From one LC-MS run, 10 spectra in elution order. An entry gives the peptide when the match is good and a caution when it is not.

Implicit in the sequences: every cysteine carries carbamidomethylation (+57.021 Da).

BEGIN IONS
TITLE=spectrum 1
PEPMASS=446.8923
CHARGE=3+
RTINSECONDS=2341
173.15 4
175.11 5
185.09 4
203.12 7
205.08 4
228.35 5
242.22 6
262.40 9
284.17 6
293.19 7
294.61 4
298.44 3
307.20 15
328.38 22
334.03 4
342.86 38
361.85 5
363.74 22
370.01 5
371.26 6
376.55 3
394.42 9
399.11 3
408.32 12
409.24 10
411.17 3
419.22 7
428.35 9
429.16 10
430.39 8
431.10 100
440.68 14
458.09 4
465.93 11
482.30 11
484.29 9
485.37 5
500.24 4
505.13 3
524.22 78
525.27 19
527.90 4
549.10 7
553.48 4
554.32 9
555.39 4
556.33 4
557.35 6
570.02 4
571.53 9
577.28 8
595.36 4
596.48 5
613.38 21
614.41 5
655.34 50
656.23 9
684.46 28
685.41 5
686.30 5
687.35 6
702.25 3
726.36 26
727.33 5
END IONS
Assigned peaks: y3 +FDK at 409.24; y4 +D at 524.22; y5 +M at 655.34; y5 2+ at 328.38; y6 +A at 726.36; y6 2+ at 363.74; y7 2+ +E at 428.35; b2 +LK at 242.22; b3 +E at 371.26; b4 +L at 484.29; b5 2+ +E at 307.20; b6 +A at 684.46; b6 2+ at 342.86; b7 2+ +M at 408.32; b8 2+ +D at 465.93; b5-H2O at 595.36; b5 or y10 2+ at 613.38; y4 isotope at 525.27; y5 isotope at 656.23; b6 isotope at 685.41; y6 isotope at 727.33
Interpretation: LKELEAMDFDK (99%)
PTMs: none
Calculated monoisotopic mass: 1337.6537 Da
Precursor error: +1.0 ppm
Backbone bonds with an ion: 7 of 10

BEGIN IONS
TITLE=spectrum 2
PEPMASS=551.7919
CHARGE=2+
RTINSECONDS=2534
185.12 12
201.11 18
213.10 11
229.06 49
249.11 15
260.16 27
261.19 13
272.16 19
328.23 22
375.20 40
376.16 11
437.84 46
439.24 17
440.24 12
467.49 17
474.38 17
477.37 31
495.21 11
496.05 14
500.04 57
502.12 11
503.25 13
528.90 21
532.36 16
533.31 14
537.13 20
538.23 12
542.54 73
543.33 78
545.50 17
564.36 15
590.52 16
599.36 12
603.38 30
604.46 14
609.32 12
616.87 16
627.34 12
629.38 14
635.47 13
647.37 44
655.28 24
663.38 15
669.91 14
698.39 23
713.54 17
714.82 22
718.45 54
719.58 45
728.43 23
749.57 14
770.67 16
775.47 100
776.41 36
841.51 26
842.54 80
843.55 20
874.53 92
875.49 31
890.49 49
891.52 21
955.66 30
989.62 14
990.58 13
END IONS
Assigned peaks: y3 +SLR at 375.20; y4 +V at 474.38; y5 +E at 603.38; y6 +D at 718.45; y7 +G at 775.47; y8 +V at 874.53; y8 2+ at 437.84; y9 +D at 989.62; b2 +ID at 229.06; b3 +V at 328.23; b6 +GDE at 629.38; b7 +V at 728.43; a2 at 201.11; precursor-H2O 2+ at 542.54; y3 isotope at 376.16; y5 isotope at 604.46; y7 isotope at 776.41; y8 isotope at 875.49
Interpretation: IDVGDEVSLR (99%)
PTMs: none
Calculated monoisotopic mass: 1101.5666 Da
Precursor error: +2.4 ppm
Backbone bonds with an ion: 7 of 9

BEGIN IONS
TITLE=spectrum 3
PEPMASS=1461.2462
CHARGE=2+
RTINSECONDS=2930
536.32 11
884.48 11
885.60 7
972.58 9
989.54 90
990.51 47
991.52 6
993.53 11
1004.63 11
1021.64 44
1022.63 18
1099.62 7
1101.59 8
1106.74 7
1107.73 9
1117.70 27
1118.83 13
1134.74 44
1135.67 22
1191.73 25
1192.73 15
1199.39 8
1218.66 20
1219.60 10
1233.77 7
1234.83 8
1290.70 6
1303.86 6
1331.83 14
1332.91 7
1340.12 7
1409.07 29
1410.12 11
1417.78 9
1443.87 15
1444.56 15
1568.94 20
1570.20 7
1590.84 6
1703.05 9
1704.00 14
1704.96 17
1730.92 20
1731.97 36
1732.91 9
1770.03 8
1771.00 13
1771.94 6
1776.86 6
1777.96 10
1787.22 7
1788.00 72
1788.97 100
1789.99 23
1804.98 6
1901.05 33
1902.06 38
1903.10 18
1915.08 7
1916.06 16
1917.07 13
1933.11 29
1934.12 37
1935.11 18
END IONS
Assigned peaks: y4 at 536.32; y8 at 989.54; y10 +TQ at 1218.66; y11 +L at 1331.83; y15 at 1730.92; y16 +G at 1788.00; y17 +L at 1901.05; y22 2+ at 1199.39; y23 2+ +A at 1234.83; b9 at 884.48; b10 +H at 1021.64; b11 +L at 1134.74; b12 +G at 1191.73; b16 at 1590.84; b17 +L at 1704.00; b18 +T at 1804.98; b19 +Q at 1933.11; y8-NH3 at 972.58; y9-H2O at 1099.62; y16-H2O at 1770.03; y16-NH3 at 1771.00; b10-NH3 at 1004.63; b18-H2O at 1787.22; b19-H2O at 1915.08; b19-NH3 at 1916.06; a11 at 1106.74; b11-NH3 or y9 at 1117.70; b9 isotope at 885.60; y8 isotope at 990.51; b10 isotope at 1022.63; b11 isotope at 1135.67; b12 isotope at 1192.73; y10 isotope at 1219.60; y11 isotope at 1332.91; b17 isotope at 1704.96; y16-NH3 isotope at 1771.94; y17 isotope at 1902.06; b19-NH3 isotope at 1917.07; b19 isotope at 1934.12
Interpretation: IVLQASSNAHLGPSSQLTQPQVEEMTR (90%)
PTMs: none
Calculated monoisotopic mass: 2920.4713 Da
Precursor error: +2.3 ppm
Backbone bonds with an ion: 11 of 26

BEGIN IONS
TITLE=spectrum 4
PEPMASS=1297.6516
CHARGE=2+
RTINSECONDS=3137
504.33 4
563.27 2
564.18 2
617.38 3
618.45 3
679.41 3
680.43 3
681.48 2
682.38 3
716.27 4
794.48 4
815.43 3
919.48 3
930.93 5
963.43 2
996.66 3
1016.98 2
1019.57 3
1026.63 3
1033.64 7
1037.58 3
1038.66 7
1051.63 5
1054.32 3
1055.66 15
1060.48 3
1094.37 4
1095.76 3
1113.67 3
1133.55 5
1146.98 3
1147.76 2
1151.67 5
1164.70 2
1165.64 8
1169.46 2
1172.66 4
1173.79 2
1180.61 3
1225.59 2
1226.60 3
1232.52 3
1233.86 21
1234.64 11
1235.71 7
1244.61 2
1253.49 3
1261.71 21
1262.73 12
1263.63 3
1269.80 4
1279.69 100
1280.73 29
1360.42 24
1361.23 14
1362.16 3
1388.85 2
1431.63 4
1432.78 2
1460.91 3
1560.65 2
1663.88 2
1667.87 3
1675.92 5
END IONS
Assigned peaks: y12 at 1388.85; y14 +GD at 1560.65; b7 at 682.38
Interpretation: ASTATLHTNHGDITLNLFEDQAPK (60%)

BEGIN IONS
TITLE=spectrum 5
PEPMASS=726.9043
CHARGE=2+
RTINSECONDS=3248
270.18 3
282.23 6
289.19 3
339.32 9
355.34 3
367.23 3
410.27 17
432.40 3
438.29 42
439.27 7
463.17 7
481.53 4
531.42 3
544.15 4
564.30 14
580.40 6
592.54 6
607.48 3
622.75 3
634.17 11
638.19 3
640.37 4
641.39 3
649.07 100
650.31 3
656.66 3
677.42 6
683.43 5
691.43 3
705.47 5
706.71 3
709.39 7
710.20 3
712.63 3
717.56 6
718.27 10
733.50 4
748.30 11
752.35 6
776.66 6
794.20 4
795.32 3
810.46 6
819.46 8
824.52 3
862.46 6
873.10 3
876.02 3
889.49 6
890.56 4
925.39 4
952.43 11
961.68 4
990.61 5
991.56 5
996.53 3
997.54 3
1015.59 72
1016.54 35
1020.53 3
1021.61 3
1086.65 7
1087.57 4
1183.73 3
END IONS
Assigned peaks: y3 +CQR at 463.17; y4 +T at 564.30; y5 +L at 677.42; y6 +A at 748.30; y7 +A at 819.46; y9 +PV at 1015.59; y10 +A at 1086.65; y12 2+ +PL at 649.07; b4 at 367.23; b5 +A at 438.29; b8 +PVA at 705.47; b9 +A at 776.66; b11 +LT at 990.61; y9-H2O at 997.54; a4 at 339.32; a5 or y7 2+ at 410.27; precursor-H2O 2+ at 718.27; b5 isotope at 439.27; y9 isotope at 1016.54; y10 isotope at 1087.57
Interpretation: GVPLAPVAALTCQR (99%)
PTMs: only the fixed ones
Calculated monoisotopic mass: 1451.7919 Da
Precursor error: +1.5 ppm
Backbone bonds with an ion: 8 of 13

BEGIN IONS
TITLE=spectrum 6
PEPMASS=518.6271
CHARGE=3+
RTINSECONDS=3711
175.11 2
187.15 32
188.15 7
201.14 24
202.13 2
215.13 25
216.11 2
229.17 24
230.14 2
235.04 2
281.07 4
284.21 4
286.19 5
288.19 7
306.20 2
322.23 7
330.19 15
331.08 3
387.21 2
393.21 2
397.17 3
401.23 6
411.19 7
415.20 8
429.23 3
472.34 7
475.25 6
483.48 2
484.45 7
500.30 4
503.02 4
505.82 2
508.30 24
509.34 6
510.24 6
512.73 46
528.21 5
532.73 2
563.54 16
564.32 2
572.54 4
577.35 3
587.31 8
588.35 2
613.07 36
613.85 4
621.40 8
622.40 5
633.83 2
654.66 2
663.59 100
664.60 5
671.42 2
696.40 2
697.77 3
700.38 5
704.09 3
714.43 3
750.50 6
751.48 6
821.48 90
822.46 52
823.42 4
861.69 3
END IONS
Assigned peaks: y1 +R at 175.11; y2 +I at 288.19; y4 +AL at 472.34; y5 +D at 587.31; y10 2+ at 563.54; y11 2+ +V at 613.07; y12 2+ +T at 663.59; b2 +DL at 229.17; b3 +T at 330.19; b4 +V at 429.23; b4 2+ at 215.13; b11 2+ at 577.35; b12 2+ +L at 633.83; b4-H2O at 411.19; a2 or y3 2+ at 201.14; precursor-H2O 3+ at 512.73; y5 isotope at 588.35
Interpretation: DLTVDRGPLDALIR (99%)
PTMs: none
Calculated monoisotopic mass: 1552.8573 Da
Precursor error: +1.4 ppm
Backbone bonds with an ion: 8 of 13

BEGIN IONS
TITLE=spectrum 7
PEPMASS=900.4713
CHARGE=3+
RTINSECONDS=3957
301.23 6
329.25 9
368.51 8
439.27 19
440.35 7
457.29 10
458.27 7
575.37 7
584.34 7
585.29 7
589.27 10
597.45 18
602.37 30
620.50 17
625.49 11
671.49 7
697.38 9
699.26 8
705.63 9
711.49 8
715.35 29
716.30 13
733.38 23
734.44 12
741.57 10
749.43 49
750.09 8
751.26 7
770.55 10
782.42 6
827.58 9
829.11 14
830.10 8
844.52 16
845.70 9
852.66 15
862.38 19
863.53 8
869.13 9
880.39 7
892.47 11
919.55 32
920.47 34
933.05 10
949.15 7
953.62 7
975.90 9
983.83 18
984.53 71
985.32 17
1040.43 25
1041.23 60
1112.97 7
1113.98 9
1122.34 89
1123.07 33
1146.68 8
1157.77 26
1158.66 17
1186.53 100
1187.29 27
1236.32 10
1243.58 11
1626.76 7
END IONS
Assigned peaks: y10 2+ at 585.29; y16 2+ at 919.55; y17 2+ +E at 983.83; y19 2+ +YL at 1122.34; y20 2+ +A at 1157.77; y21 2+ +G at 1186.53; y22 3+ +L at 829.11; y23 3+ +A at 852.66; b4 at 329.25; b6 +GA at 457.29; b7 +Y at 620.50; b8 +L at 733.38; b9 +E at 862.38; b18 2+ at 920.47; b22 2+ at 1146.68; y19-H2O 2+ at 1112.97; b6-H2O at 439.27; b7-H2O at 602.37; b8-H2O at 715.35; a4 at 301.23; y7-NH3 or b9-H2O at 844.52; y18 2+ or b11-H2O at 1040.43; b6-H2O isotope at 440.35; b8-H2O isotope at 716.30; b8 isotope at 734.44; b9 isotope at 863.53
Interpretation: GSALGAYLEPVWSSLAVHRPAEFNK (90%)
PTMs: none
Calculated monoisotopic mass: 2698.3867 Da
Precursor error: +2.0 ppm
Backbone bonds with an ion: 11 of 24

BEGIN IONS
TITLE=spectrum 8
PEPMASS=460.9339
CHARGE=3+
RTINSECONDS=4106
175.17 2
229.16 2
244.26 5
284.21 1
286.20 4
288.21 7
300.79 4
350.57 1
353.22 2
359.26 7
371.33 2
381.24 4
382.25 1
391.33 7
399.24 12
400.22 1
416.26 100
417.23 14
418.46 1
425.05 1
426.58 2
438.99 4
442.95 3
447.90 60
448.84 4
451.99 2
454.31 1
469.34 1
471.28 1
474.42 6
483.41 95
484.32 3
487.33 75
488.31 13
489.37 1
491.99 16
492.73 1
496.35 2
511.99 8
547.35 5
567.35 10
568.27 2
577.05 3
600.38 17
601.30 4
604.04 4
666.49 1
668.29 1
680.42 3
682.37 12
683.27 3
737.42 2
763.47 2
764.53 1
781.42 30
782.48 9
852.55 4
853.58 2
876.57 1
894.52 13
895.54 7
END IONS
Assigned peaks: y2 +LR at 288.21; y3 +A at 359.26; y4 +G at 416.26; y5 +A at 487.33; y5 2+ at 244.26; y6 +L at 600.38; y6 2+ at 300.79; y10 2+ at 491.99; y12 2+ +GI at 577.05; b2 +LD at 229.16; b3 +G at 286.20; b6 +IPA at 567.35; b7 +D at 682.37; b8 +V at 781.42; b8 2+ at 391.33; b9 +L at 894.52; b9 2+ at 447.90; b10 2+ +A at 483.41; b11 2+ +G at 511.99; b12 2+ +A at 547.35; b13 2+ +L at 604.04; b4-H2O at 381.24; b8-H2O at 763.47; b10-H2O 2+ at 474.42; b4-H2O isotope at 382.25; y4 isotope at 417.23; y5 isotope at 488.31; b6 isotope at 568.27; y6 isotope at 601.30; b7 isotope at 683.27; b8 isotope at 782.48; b9 isotope at 895.54
Interpretation: LDGIPADVLAGALR (99%)
PTMs: none
Calculated monoisotopic mass: 1379.7773 Da
Precursor error: +1.9 ppm
Backbone bonds with an ion: 11 of 13

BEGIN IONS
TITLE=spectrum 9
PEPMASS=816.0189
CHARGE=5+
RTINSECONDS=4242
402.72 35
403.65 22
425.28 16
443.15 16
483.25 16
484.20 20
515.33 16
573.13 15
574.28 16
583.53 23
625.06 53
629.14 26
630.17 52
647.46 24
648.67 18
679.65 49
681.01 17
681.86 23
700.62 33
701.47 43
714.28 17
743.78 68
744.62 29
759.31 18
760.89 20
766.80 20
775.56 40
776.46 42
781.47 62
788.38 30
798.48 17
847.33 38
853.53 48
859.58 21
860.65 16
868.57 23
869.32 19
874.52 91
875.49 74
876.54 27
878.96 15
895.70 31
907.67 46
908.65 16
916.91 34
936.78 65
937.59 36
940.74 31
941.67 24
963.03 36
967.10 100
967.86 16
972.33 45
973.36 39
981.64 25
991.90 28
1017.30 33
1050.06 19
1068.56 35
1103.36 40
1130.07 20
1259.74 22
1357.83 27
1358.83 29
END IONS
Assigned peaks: y7 2+ at 402.72; y20 2+ at 1050.06; y20 3+ at 700.62; y30 3+ at 1068.56; b4 at 443.15; b6 +GF at 647.46; b7 +K at 775.56; b8 +V at 874.52; b12 2+ at 630.17; b13 +V at 1357.83; b13 2+ at 679.65; b14 2+ +Y at 760.89; b16 2+ +QS at 868.57; b21 2+ at 1103.36; y4-NH3 at 574.28; b4-H2O at 425.28; b13 isotope at 1358.83
Interpretation: VITEGFKVPTGEVYQSIEGVAGELGCHLVSDGGVRPYR (90%)
PTMs: only the fixed ones
Calculated monoisotopic mass: 4075.0473 Da
Precursor error: +2.6 ppm
Backbone bonds with an ion: 11 of 37

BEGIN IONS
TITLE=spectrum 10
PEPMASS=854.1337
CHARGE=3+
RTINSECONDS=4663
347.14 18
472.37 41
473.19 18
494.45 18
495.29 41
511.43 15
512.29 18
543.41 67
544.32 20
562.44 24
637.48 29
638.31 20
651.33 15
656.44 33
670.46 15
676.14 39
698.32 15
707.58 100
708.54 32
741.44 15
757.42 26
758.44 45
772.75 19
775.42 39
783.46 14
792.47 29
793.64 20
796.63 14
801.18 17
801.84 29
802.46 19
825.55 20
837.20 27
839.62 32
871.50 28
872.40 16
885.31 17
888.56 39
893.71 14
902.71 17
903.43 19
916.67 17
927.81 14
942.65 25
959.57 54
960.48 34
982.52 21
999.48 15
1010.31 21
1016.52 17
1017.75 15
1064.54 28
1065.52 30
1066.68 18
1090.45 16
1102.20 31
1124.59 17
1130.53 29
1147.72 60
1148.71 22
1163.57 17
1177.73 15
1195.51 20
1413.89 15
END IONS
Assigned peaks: y4 at 472.37; y5 +A at 543.41; y6 +I at 656.44; y15 at 1413.89; y15 2+ at 707.58; y19 2+ at 893.71; b7 at 775.42; b8 +L at 888.56; b9 +A at 959.57; b10 +G at 1016.52; b11 +M at 1147.72; b13 2+ +PG at 651.33; b7-H2O at 757.42; b7-NH3 at 758.44; b8-NH3 at 871.50; y18 2+ or b18-H2O 2+ at 837.20; y21 2+ or b10-NH3 at 999.48; y4 isotope at 473.19; y5 isotope at 544.32; b8-NH3 isotope at 872.40; b9 isotope at 960.48; b11 isotope at 1148.71
Interpretation: FATENLVLAGMPGSGTSGTLIALALR (90%)
PTMs: none
Calculated monoisotopic mass: 2559.3731 Da
Precursor error: +2.4 ppm
Backbone bonds with an ion: 9 of 25

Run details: The biological source of the sample is Cutibacterium granulosum DSM 20700. Enzyme used for proteolysis: trypsin. Setup: Orbitrap Fusion Lumos, CID. The fragment scans are low resolution (about ±0.5 m/z).